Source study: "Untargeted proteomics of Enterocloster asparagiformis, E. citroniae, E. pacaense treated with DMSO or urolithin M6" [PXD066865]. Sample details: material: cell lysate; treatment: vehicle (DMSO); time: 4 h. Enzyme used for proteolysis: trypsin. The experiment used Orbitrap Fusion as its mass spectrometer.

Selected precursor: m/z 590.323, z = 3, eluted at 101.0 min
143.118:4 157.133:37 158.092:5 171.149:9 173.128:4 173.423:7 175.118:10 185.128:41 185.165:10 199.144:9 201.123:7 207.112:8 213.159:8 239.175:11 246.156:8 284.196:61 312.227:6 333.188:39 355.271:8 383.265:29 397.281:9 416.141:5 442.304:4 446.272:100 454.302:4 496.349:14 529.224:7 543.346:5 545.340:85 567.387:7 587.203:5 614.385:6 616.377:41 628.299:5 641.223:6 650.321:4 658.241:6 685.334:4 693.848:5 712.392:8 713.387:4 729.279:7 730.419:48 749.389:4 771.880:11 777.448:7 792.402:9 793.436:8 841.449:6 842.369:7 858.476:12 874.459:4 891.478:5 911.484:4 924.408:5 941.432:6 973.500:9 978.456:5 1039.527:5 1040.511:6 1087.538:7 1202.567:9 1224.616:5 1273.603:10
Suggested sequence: ALVVLADNDQNAVLSAR [high, 99%]
Molecular formula: C75H129N23O26; Monoisotopic mass: 1767.9479 Da; Backbone bonds with an ion: 15 of 16; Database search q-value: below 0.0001; Neutral mass: 1767.947 Da
Peak assignments: y1 175.118, y2 246.156, y3 333.188, y4 446.272, y5 545.340, y6 616.377, y7 730.419, y8 858.476, y9 973.500, y10 1087.538, y11 1202.567, y12 1273.603, y13++ 693.848, b2 185.128, b3 284.196, b4 383.265, b5 496.349, b6 567.387, b9 911.484, b12 1224.616, y1-NH3 158.092, y7-NH3 713.387, y8-NH3 841.449, y12-H2O++ 628.299, y13-NH3++ 685.334, a2 157.133, a4 355.271, VV-CO internal 171.149, LS-CO internal 173.128, LV-CO internal 185.165, VV internal 199.144, LS internal 201.123, LV internal 213.159, LVV internal 312.227, ADND internal 416.141